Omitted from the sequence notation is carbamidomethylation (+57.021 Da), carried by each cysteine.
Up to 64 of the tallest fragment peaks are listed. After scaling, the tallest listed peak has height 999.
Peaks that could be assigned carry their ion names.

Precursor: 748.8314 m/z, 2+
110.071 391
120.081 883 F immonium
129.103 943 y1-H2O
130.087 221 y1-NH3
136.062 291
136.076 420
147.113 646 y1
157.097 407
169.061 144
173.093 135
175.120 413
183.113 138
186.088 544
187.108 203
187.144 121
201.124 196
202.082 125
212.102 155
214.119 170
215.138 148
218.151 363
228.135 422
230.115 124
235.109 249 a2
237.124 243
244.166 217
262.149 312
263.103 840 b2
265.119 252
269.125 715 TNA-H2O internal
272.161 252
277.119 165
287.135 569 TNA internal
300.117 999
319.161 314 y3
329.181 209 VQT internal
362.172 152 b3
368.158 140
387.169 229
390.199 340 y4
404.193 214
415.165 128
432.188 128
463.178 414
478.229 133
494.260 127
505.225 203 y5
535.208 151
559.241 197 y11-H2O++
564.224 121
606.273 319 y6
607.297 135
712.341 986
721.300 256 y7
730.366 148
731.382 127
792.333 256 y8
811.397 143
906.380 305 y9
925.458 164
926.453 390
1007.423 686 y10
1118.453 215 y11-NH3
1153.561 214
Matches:
* FDVQTNADTDAGDK (prob. 99%)
PTMs: none
Formula: C61H93N17O27
Theoretical neutral mass: 1495.6427 Da
Precursor mass error: +3.7 ppm
Intensity explained: 43%
Protein: CUB-like domain-containing protein (CELE_F20G2.5, Q93543)
Residues the ladder does not order: F1-D2, G12-D13

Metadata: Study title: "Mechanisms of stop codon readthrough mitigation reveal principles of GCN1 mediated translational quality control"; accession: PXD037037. Species in the dataset: Caenorhabditis elegans and Homo sapiens. The protein sample was treated with trypsin for digestion. Data were collected with HCD fragmentation on Q Exactive HF.